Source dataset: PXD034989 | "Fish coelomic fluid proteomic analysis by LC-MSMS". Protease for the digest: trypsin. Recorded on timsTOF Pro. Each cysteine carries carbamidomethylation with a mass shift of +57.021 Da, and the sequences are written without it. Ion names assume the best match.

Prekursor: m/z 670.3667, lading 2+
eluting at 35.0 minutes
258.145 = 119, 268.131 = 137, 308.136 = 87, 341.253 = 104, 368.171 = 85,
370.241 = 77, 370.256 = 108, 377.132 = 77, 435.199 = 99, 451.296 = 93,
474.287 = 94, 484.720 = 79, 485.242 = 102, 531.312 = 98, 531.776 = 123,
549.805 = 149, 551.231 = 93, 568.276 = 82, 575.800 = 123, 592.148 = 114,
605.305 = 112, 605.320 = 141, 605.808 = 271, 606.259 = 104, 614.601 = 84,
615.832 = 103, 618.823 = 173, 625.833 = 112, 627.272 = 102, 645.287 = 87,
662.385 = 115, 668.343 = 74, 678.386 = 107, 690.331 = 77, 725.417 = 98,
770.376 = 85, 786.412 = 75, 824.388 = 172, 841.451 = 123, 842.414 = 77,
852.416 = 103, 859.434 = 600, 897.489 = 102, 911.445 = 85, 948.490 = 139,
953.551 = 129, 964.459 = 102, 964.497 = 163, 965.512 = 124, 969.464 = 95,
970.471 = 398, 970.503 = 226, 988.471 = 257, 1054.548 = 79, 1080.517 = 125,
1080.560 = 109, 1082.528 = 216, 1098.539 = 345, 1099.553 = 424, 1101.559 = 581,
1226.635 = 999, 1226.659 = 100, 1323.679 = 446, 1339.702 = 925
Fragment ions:
258.145 y2-H2O
370.241 b3
474.287 y4
531.312 y5
605.305 y10-NH3++
678.386 y6
841.451 y7
948.490 b8-NH3
965.512 b8
970.503 y8
1080.517 y9-H2O
1098.539 y9
1226.635 y10
Top candidate: LKQEYFGVVEK, near certain
Formula: C63H98N14O18
Precursor error: +0.4 ppm
Share of listed intensity explained: 24%
Bonds covered: 8 of 10
Observed mass: 1338.719 Da
Residues whose order the peaks leave open: V9-K11